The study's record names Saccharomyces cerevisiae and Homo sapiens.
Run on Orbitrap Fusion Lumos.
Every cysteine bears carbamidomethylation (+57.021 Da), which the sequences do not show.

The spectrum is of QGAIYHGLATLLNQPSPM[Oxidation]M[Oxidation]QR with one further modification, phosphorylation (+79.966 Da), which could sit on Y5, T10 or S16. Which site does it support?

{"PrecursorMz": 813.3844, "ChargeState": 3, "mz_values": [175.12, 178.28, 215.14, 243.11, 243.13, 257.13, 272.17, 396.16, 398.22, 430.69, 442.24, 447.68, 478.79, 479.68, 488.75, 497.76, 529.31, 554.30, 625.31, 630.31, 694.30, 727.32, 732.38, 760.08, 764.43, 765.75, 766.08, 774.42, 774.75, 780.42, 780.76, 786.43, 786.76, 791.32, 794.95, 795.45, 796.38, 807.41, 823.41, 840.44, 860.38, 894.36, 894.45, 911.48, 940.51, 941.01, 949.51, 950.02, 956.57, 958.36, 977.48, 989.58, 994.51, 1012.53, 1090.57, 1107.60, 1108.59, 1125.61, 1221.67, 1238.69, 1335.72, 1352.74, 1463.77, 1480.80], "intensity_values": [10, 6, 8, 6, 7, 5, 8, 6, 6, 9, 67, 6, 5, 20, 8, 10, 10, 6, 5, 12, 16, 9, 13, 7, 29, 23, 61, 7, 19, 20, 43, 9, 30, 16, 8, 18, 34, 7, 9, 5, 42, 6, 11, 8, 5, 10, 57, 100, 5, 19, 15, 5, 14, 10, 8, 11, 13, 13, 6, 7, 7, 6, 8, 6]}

With the modification on S16 there is a fit to y7^2 at 479.68, y7 at 958.36 and b11 at 1125.61; with it on T10 there is not. The ion evidence from y7^2 at 479.68, y7 at 958.36 and b11 at 1125.61 matches a modified S16 and not a modification on Y5. The site of modification is S16; the peptide is QGAIYHGLATLLNQPS[Phospho]PM[Oxidation]M[Oxidation]QR.

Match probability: 0.99
Assignments: y1 (175.12) | b3 (257.13) | y7-H3PO4^2 (430.69) | y7-CH4SO^2 (447.68) | y7^2 (479.68) | b10-H2O^2 (497.76) | b11-H2O^2 (554.30) | y5-CH4SO (630.31) | y5 (694.30) | b14-NH3^2 (732.38) | b15-H2O^2 (780.42) | b8-NH3 (823.41) | b8 (840.44) | y7-H3PO4 (860.38) | y7-CH4SO (894.36) | b9-NH3 (894.45) | b9 (911.48) | y7 (958.36) | b10-H2O (994.51) | b10 (1012.53) | b11-H2O (1107.60) | b11-NH3 (1108.59) | b11 (1125.61) | b12-NH3 (1221.67) | b12 (1238.69) | b13-NH3 (1335.72) | b13 (1352.74) | b14-NH3 (1463.77) | b14 (1480.80)